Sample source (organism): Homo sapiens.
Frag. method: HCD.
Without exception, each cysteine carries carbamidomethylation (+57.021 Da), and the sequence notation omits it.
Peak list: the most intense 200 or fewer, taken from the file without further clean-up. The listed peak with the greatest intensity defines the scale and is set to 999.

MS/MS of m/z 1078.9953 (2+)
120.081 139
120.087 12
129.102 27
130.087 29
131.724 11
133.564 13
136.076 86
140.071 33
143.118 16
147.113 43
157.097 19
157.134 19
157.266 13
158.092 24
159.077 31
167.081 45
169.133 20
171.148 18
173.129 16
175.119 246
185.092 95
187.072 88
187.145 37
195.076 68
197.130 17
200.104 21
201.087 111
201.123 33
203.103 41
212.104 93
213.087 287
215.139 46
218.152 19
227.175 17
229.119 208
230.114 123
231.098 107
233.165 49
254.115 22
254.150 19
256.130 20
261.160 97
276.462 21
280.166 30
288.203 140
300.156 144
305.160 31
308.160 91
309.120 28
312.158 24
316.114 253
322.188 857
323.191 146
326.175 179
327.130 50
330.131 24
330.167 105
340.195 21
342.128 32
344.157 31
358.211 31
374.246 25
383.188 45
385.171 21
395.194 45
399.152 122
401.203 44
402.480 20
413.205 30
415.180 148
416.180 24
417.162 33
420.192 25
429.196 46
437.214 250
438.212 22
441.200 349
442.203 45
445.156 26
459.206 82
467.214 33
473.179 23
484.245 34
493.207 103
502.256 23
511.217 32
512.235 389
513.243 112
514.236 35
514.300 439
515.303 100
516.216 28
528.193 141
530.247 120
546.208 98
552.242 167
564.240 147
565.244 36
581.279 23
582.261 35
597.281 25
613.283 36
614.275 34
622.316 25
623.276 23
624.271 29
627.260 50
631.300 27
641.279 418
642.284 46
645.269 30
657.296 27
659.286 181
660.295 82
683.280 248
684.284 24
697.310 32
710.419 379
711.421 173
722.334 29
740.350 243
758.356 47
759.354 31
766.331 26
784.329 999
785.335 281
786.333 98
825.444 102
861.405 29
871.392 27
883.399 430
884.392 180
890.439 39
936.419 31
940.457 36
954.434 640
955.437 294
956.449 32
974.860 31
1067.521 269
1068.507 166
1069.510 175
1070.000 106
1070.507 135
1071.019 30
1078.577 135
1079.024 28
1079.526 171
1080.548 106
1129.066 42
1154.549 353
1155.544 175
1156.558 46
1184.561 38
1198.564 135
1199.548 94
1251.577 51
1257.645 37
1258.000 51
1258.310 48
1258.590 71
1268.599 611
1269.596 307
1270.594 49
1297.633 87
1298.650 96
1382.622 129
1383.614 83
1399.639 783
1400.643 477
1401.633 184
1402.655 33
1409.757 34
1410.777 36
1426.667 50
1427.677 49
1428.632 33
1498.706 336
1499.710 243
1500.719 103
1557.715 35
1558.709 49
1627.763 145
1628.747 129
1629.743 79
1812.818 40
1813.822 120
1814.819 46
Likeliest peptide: ETIDAEVMNSLAVTMDDFR, probability 99%
Mass error: -0.2 ppm | Matched intensity: 65% | Cleavages seen: 17 of 18 | From protein: Transitional endoplasmic reticulum ATPase (VCP, P55072) | Location: 435-453 | Taxon: Homo sapiens
Annotation: 120.081 -> imm(F); 158.092 -> y1-NH3; 159.077 -> internal-DA-CO; 173.129 -> internal-SL-CO; 175.119 -> y1; 187.072 -> internal-DA; 187.145 -> internal-TI-CO; 197.130 -> internal-TI-H2O; 201.087 -> internal-AE; 201.123 -> internal-SL; 203.103 -> a2; 213.087 -> b2-H2O; 215.139 -> internal-TI; 229.119 -> internal-ID; 231.098 -> b2; 300.156 -> internal-IDA; 305.160 -> y2-NH3; 312.158 -> internal-TID-H2O; 316.114 -> internal-DAE; 322.188 -> y2; 323.191 -> y2 iso1; 326.175 -> b3-H2O; 330.167 -> internal-TID; 401.203 -> internal-TIDA; 415.180 -> internal-DAEV; 416.180 -> internal-DAEV iso1; 420.192 -> y3-NH3; 429.196 -> internal-IDAE; 437.214 -> y3; 441.200 -> b4-H2O; 442.203 -> b4-H2O iso1; 459.206 -> b4; 512.235 -> b5-H2O; 513.243 -> b5-H2O iso1; 530.247 -> b5; 552.242 -> y4; 641.279 -> b6-H2O; 642.284 -> b6-H2O iso1; 659.286 -> b6; 660.295 -> b6 iso1; 683.280 -> y5; 684.284 -> y5 iso1; 740.350 -> b7-H2O; 758.356 -> b7; 759.354 -> b7 iso1; 784.329 -> y6; 785.335 -> y6 iso1; 786.333 -> y6 iso2; 871.392 -> b8-H2O; 883.399 -> y7; 936.419 -> y8-H2O; 954.434 -> y8; 955.437 -> y8 iso1; 956.449 -> y8 iso2; 1067.521 -> y9; 1154.549 -> y10; 1155.544 -> y10 iso1; 1251.577 -> y11-NH3; 1268.599 -> y11; 1269.596 -> y11 iso1; 1270.594 -> y11 iso2; 1382.622 -> y12-NH3; 1383.614 -> y12-NH3 iso1; 1399.639 -> y12; 1400.643 -> y12 iso1; 1498.706 -> y13; 1499.710 -> y13 iso1; 1500.719 -> y13 iso2; 1627.763 -> y14; 1813.822 -> y16; 1814.819 -> y16 iso1